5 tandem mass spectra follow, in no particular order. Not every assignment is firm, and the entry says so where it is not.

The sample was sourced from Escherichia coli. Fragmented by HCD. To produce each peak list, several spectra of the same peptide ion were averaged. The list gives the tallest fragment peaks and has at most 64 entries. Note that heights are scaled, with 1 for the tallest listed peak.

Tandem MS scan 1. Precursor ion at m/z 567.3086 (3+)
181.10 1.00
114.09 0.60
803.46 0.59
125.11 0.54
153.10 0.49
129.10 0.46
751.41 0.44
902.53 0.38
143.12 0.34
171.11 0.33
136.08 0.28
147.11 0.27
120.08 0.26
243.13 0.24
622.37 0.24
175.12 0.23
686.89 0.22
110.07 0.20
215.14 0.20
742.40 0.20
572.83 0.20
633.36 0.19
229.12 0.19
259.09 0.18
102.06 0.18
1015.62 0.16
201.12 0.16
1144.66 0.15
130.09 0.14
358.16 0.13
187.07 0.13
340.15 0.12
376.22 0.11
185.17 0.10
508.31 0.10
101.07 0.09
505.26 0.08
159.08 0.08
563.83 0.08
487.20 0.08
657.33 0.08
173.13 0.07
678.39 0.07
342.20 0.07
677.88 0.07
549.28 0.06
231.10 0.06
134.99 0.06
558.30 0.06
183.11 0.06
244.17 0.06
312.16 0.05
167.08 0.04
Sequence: [Acetyl]-VGEEVEIVGIKETQK
Confidence: secure, 99%
Competing matches: n/a
Theoretical neutral mass: 1698.9040 Da; Share of listed intensity explained: 72%
Peak identities:
181.10 1.00 "b(2)-H2O"
114.09 0.60 "a(1)"
803.46 0.59 "y(7)"
125.11 0.54 "unknown"
153.10 0.49 "unknown"
129.10 0.46 "y(1)-H2O"
751.41 0.44 "y(13)^2"
902.53 0.38 "y(8)"
143.12 0.34 "unknown"
171.11 0.33 "a(2)"
136.08 0.28 "unknown"
147.11 0.27 "y(1)"
120.08 0.26 "unknown"
243.13 0.24 "internal EI"
622.37 0.24 "y(11)^2"
175.12 0.23 "unknown"
686.89 0.22 "y(12)^2"
110.07 0.20 "unknown"
215.14 0.20 "internal EI-CO"
742.40 0.20 "y(13)-H2O^2"
572.83 0.20 "y(10)^2"
633.36 0.19 "y(5)"
229.12 0.19 "internal EV"
259.09 0.18 "internal EE"
102.06 0.18 "imm(E)"
1015.62 0.16 "y(9)"
201.12 0.16 "internal EV-CO"
1144.66 0.15 "y(10)"
130.09 0.14 "y(1)-NH3"
358.16 0.13 "internal EEV"
187.07 0.13 "internal GE"
340.15 0.12 "internal EEV-H2O"
376.22 0.11 "y(3)"
185.17 0.10 "unknown"
508.31 0.10 "y(9)^2"
101.07 0.09 "imm(Q)"
505.26 0.08 "y(4)"
159.08 0.08 "internal GE-CO"
563.83 0.08 "y(10)-H2O^2"
487.20 0.08 "unknown"
657.33 0.08 "unknown"
173.13 0.07 "unknown"
678.39 0.07 "y(12)-H2O^2 isotope"
342.20 0.07 "internal VEI"
677.88 0.07 "y(12)-H2O^2"
549.28 0.06 "unknown"
231.10 0.06 "internal ET"
134.99 0.06 "unknown"
558.30 0.06 "unknown"
183.11 0.06 "unknown"
244.17 0.06 "unknown"
312.16 0.05 "unknown"
167.08 0.04 "unknown"

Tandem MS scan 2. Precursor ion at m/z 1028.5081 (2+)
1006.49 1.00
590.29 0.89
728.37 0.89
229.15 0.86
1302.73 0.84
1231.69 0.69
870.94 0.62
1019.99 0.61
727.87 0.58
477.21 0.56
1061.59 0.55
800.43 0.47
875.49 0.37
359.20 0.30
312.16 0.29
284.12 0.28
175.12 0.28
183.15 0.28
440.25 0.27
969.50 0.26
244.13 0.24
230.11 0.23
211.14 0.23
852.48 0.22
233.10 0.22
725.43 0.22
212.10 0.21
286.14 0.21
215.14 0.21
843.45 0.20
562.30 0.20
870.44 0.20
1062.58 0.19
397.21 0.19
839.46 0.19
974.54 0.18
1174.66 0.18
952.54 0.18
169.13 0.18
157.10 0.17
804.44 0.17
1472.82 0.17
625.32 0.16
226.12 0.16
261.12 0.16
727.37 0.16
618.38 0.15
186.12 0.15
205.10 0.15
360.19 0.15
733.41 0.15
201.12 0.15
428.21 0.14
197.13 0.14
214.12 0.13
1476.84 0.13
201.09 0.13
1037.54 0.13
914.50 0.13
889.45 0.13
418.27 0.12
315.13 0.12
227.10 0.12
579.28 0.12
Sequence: [Benzoyl]-TM[Oxidation]AC[Carbamidomethyl]GIAGLSVAADSLSAIK
Confidence: secure, 99%
Competing matches: n/a
Theoretical neutral mass: 2055.0017 Da; Share of listed intensity explained: 25%
Peak identities:
1006.49 1.00 "unknown"
590.29 0.89 "unknown"
728.37 0.89 "unknown"
229.15 0.86 "unknown"
1302.73 0.84 "y(14)"
1231.69 0.69 "y(13)"
870.94 0.62 "unknown"
1019.99 0.61 "prec-NH3^2"
727.87 0.58 "unknown"
477.21 0.56 "unknown"
1061.59 0.55 "y(11)"
800.43 0.47 "unknown"
875.49 0.37 "y(9)"
359.20 0.30 "unknown"
312.16 0.29 "unknown"
284.12 0.28 "unknown"
175.12 0.28 "unknown"
183.15 0.28 "unknown"
440.25 0.27 "unknown"
969.50 0.26 "unknown"
244.13 0.24 "unknown"
230.11 0.23 "unknown"
211.14 0.23 "unknown"
852.48 0.22 "unknown"
233.10 0.22 "unknown"
725.43 0.22 "unknown"
212.10 0.21 "unknown"
286.14 0.21 "unknown"
215.14 0.21 "unknown"
843.45 0.20 "y(18)-H2O^2"
562.30 0.20 "unknown"
870.44 0.20 "unknown"
1062.58 0.19 "y(11) isotope"
397.21 0.19 "unknown"
839.46 0.19 "unknown"
974.54 0.18 "y(10)"
1174.66 0.18 "y(12)"
952.54 0.18 "unknown"
169.13 0.18 "unknown"
157.10 0.17 "unknown"
804.44 0.17 "y(8)"
1472.82 0.17 "y(16)"
625.32 0.16 "unknown"
226.12 0.16 "unknown"
261.12 0.16 "unknown"
727.37 0.16 "unknown"
618.38 0.15 "y(6)"
186.12 0.15 "unknown"
205.10 0.15 "unknown"
360.19 0.15 "unknown"
733.41 0.15 "y(7)"
201.12 0.15 "unknown"
428.21 0.14 "unknown"
197.13 0.14 "unknown"
214.12 0.13 "unknown"
1476.84 0.13 "unknown"
201.09 0.13 "unknown"
1037.54 0.13 "unknown"
914.50 0.13 "unknown"
889.45 0.13 "unknown"
418.27 0.12 "y(4)"
315.13 0.12 "unknown"
227.10 0.12 "unknown"
579.28 0.12 "unknown"

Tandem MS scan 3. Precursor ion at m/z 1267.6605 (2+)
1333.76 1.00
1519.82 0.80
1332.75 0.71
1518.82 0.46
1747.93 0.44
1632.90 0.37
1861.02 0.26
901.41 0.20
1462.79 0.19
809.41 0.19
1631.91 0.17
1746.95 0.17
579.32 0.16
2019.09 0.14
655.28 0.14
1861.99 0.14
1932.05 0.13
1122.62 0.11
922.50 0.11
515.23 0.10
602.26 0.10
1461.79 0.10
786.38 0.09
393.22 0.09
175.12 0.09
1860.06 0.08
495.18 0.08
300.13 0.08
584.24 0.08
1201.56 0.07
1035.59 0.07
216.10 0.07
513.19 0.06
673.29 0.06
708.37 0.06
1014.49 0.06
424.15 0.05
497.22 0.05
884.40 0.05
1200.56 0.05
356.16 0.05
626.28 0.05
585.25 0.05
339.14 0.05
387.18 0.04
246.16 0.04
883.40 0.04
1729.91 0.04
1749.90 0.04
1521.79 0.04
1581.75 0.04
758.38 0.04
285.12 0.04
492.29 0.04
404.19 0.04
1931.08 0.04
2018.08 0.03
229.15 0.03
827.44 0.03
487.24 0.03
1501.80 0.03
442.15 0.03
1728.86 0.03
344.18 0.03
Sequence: [Methyl]-WTSQSALDLGEPLSLITESVFAR
Confidence: secure, 99%
Competing matches: n/a
Theoretical neutral mass: 2533.3064 Da; Share of listed intensity explained: 54%
Peak identities:
1333.76 1.00 "y(12) isotope"
1519.82 0.80 "y(14) isotope"
1332.75 0.71 "y(12)"
1518.82 0.46 "y(14)"
1747.93 0.44 "unknown"
1632.90 0.37 "unknown"
1861.02 0.26 "unknown"
901.41 0.20 "unknown"
1462.79 0.19 "unknown"
809.41 0.19 "y(7)"
1631.91 0.17 "y(15)"
1746.95 0.17 "y(16)"
579.32 0.16 "y(5)"
2019.09 0.14 "unknown"
655.28 0.14 "unknown"
1861.99 0.14 "unknown"
1932.05 0.13 "unknown"
1122.62 0.11 "y(10)"
922.50 0.11 "y(8)"
515.23 0.10 "unknown"
602.26 0.10 "unknown"
1461.79 0.10 "y(13)"
786.38 0.09 "unknown"
393.22 0.09 "y(3)"
175.12 0.09 "y(1)"
1860.06 0.08 "unknown"
495.18 0.08 "unknown"
300.13 0.08 "unknown"
584.24 0.08 "unknown"
1201.56 0.07 "unknown"
1035.59 0.07 "y(9)"
216.10 0.07 "unknown"
513.19 0.06 "unknown"
673.29 0.06 "unknown"
708.37 0.06 "y(6)"
1014.49 0.06 "unknown"
424.15 0.05 "unknown"
497.22 0.05 "unknown"
884.40 0.05 "unknown"
1200.56 0.05 "unknown"
356.16 0.05 "unknown"
626.28 0.05 "unknown"
585.25 0.05 "unknown"
339.14 0.05 "unknown"
387.18 0.04 "internal SALD"
246.16 0.04 "y(2)"
883.40 0.04 "unknown"
1729.91 0.04 "y(16)-NH3"
1749.90 0.04 "unknown"
1521.79 0.04 "unknown"
1581.75 0.04 "unknown"
758.38 0.04 "unknown"
285.12 0.04 "unknown"
492.29 0.04 "y(4)"
404.19 0.04 "unknown"
1931.08 0.04 "unknown"
2018.08 0.03 "y(19)"
229.15 0.03 "unknown"
827.44 0.03 "unknown"
487.24 0.03 "unknown"
1501.80 0.03 "y(14)-NH3"
442.15 0.03 "unknown"
1728.86 0.03 "unknown"
344.18 0.03 "internal ITE"

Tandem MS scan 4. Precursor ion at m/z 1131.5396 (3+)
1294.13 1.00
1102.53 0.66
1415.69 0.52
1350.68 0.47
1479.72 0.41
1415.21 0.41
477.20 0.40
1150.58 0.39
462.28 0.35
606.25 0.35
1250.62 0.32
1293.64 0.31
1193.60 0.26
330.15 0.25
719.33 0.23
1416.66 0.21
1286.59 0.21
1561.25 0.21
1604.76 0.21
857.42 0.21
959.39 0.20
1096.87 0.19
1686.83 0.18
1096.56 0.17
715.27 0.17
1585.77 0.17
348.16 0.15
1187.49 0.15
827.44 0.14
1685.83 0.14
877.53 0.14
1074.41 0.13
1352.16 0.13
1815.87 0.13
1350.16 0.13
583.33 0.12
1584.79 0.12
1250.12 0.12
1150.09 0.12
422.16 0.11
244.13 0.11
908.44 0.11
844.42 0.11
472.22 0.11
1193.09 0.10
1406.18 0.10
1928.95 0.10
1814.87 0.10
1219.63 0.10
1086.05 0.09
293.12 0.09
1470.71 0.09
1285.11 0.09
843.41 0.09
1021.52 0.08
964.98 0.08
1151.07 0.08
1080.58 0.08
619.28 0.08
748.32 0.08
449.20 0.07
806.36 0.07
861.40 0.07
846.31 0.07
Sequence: AAPSYEELSNSQELLETGIKVIDLM[Oxidation]C[Phospho]PFAK
Confidence: uncertain, 60%
Competing matches: n/a
Peak identities:
1294.13 1.00 "unknown"
1102.53 0.66 "unknown"
1415.69 0.52 "unknown"
1350.68 0.47 "unknown"
1479.72 0.41 "unknown"
1415.21 0.41 "unknown"
477.20 0.40 "unknown"
1150.58 0.39 "unknown"
462.28 0.35 "y(4)"
606.25 0.35 "unknown"
1250.62 0.32 "unknown"
1293.64 0.31 "unknown"
1193.60 0.26 "unknown"
330.15 0.25 "unknown"
719.33 0.23 "unknown"
1416.66 0.21 "unknown"
1286.59 0.21 "unknown"
1561.25 0.21 "unknown"
1604.76 0.21 "unknown"
857.42 0.21 "unknown"
959.39 0.20 "unknown"
1096.87 0.19 "unknown"
1686.83 0.18 "unknown"
1096.56 0.17 "unknown"
715.27 0.17 "unknown"
1585.77 0.17 "unknown"
348.16 0.15 "unknown"
1187.49 0.15 "unknown"
827.44 0.14 "unknown"
1685.83 0.14 "unknown"
877.53 0.14 "unknown"
1074.41 0.13 "unknown"
1352.16 0.13 "unknown"
1815.87 0.13 "unknown"
1350.16 0.13 "unknown"
583.33 0.12 "unknown"
1584.79 0.12 "unknown"
1250.12 0.12 "unknown"
1150.09 0.12 "unknown"
422.16 0.11 "unknown"
244.13 0.11 "unknown"
908.44 0.11 "unknown"
844.42 0.11 "unknown"
472.22 0.11 "b(5)-H2O"
1193.09 0.10 "unknown"
1406.18 0.10 "unknown"
1928.95 0.10 "unknown"
1814.87 0.10 "unknown"
1219.63 0.10 "unknown"
1086.05 0.09 "unknown"
293.12 0.09 "unknown"
1470.71 0.09 "unknown"
1285.11 0.09 "unknown"
843.41 0.09 "b(8)-H2O"
1021.52 0.08 "unknown"
964.98 0.08 "unknown"
1151.07 0.08 "unknown"
1080.58 0.08 "unknown"
619.28 0.08 "b(6)"
748.32 0.08 "b(7)"
449.20 0.07 "unknown"
806.36 0.07 "unknown"
861.40 0.07 "b(8)"
846.31 0.07 "unknown"

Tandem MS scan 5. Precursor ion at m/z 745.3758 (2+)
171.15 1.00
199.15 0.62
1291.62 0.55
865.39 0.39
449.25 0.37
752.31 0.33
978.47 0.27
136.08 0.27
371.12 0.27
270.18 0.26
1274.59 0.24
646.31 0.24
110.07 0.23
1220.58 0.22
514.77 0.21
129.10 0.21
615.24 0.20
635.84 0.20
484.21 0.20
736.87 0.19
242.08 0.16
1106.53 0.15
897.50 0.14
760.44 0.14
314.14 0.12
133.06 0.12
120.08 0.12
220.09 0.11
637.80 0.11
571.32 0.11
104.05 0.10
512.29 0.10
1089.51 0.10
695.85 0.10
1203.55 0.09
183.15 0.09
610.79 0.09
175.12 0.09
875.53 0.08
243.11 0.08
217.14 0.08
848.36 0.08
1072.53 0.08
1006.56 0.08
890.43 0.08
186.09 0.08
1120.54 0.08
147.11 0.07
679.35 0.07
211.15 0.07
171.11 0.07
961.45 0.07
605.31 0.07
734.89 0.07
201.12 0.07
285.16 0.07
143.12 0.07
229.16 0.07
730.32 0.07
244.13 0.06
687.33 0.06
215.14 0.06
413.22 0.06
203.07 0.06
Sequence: VVANQIIHMLESN + a sodium ion in place of a proton (+21.982 Da) (site open)
Confidence: secure, 99%
Competing matches: n/a
Peak identities:
171.15 1.00 "a(2)"
199.15 0.62 "b(2)"
1291.62 0.55 "y(11)"
865.39 0.39 "y(7)"
449.25 0.37 "unknown"
752.31 0.33 "y(6)"
978.47 0.27 "y(8)"
136.08 0.27 "unknown"
371.12 0.27 "y(3)"
270.18 0.26 "b(3)"
1274.59 0.24 "y(11)-NH3"
646.31 0.24 "y(11)^2"
110.07 0.23 "imm(H)"
1220.58 0.22 "y(10)"
514.77 0.21 "unknown"
129.10 0.21 "unknown"
615.24 0.20 "y(5)"
635.84 0.20 "b(11)^2"
484.21 0.20 "y(4)"
736.87 0.19 "prec-NH3^2"
242.08 0.16 "unknown"
1106.53 0.15 "y(9)"
897.50 0.14 "unknown"
760.44 0.14 "unknown"
314.14 0.12 "internal ANQ"
133.06 0.12 "y(1)"
120.08 0.12 "unknown"
220.09 0.11 "y(2)"
637.80 0.11 "y(11)-NH3^2"
571.32 0.11 "unknown"
104.05 0.10 "imm(M)"
512.29 0.10 "b(5)"
1089.51 0.10 "y(9)-NH3"
695.85 0.10 "y(12)^2"
1203.55 0.09 "y(10)-NH3"
183.15 0.09 "unknown"
610.79 0.09 "y(10)^2"
175.12 0.09 "unknown"
875.53 0.08 "unknown"
243.11 0.08 "internal NQ"
217.14 0.08 "unknown"
848.36 0.08 "y(7)-NH3"
1072.53 0.08 "unknown"
1006.56 0.08 "b(9)"
890.43 0.08 "unknown"
186.09 0.08 "internal AN"
1120.54 0.08 "unknown"
147.11 0.07 "unknown"
679.35 0.07 "b(12)^2"
211.15 0.07 "unknown"
171.11 0.07 "internal VA"
961.45 0.07 "y(8)-NH3"
605.31 0.07 "unknown"
734.89 0.07 "unknown"
201.12 0.07 "unknown"
285.16 0.07 "internal VAN"
143.12 0.07 "internal VA-CO"
229.16 0.07 "unknown"
730.32 0.07 "unknown"
244.13 0.06 "unknown"
687.33 0.06 "y(12)-NH3^2"
215.14 0.06 "unknown"
413.22 0.06 "internal VANQ"
203.07 0.06 "y(2)-NH3"